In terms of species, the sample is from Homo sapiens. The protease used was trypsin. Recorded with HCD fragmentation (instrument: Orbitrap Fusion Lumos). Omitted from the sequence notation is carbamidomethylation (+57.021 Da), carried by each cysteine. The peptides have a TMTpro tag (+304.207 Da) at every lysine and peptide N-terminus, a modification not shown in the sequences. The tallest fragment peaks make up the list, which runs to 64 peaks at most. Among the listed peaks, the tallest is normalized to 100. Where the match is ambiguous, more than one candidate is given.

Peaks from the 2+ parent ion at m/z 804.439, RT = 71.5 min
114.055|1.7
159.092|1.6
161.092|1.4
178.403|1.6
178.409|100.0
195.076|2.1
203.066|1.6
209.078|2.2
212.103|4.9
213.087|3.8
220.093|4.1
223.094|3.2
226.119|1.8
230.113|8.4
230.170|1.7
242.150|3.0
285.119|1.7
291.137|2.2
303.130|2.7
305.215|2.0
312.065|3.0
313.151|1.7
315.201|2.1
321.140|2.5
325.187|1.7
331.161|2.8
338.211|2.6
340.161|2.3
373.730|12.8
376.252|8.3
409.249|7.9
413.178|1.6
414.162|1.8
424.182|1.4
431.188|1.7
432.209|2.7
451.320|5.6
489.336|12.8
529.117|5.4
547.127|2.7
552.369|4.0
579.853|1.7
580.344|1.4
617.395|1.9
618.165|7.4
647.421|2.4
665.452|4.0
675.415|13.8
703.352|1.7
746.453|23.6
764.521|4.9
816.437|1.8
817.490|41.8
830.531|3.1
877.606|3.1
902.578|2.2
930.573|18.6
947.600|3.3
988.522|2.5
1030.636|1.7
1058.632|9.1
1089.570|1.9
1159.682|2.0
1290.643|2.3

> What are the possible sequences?
AIWAALQTQTSN
Certainty: secure, 99%

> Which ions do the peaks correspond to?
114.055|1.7 ?
159.092|1.6 imm. W
161.092|1.4 ?
178.403|1.6 ?
178.409|100.0 ?
195.076|2.1 ?
203.066|1.6 y2-NH3+
209.078|2.2 ?
212.103|4.9 ?
213.087|3.8 ?
220.093|4.1 y2+
223.094|3.2 ?
226.119|1.8 ?
230.113|8.4 ?
230.170|1.7 ?
242.150|3.0 ?
285.119|1.7 ?
291.137|2.2 ?
303.130|2.7 y3-H2O+
305.215|2.0 tag ion
312.065|3.0 ?
313.151|1.7 int(TQT-H2O)
315.201|2.1 ?
321.140|2.5 y3+
325.187|1.7 ?
331.161|2.8 int(TQT)
338.211|2.6 ?
340.161|2.3 ?
373.730|12.8 ?
376.252|8.3 b1+
409.249|7.9 ?
413.178|1.6 ?
414.162|1.8 ?
424.182|1.4 ?
431.188|1.7 y4-H2O+
432.209|2.7 ?
451.320|5.6 ?
489.336|12.8 b2+
529.117|5.4 ?
547.127|2.7 ?
552.369|4.0 ?
579.853|1.7 ?
580.344|1.4 ?
617.395|1.9 ?
618.165|7.4 ?
647.421|2.4 a3+
665.452|4.0 ?
675.415|13.8 b3+
703.352|1.7 ?
746.453|23.6 b4+
764.521|4.9 ?
816.437|1.8 ?
817.490|41.8 b5+
830.531|3.1 ?
877.606|3.1 ?
902.578|2.2 a6+
930.573|18.6 b6+
947.600|3.3 ?
988.522|2.5 ?
1030.636|1.7 a7+
1058.632|9.1 b7+
1089.570|1.9 ?
1159.682|2.0 b8+
1290.643|2.3 ?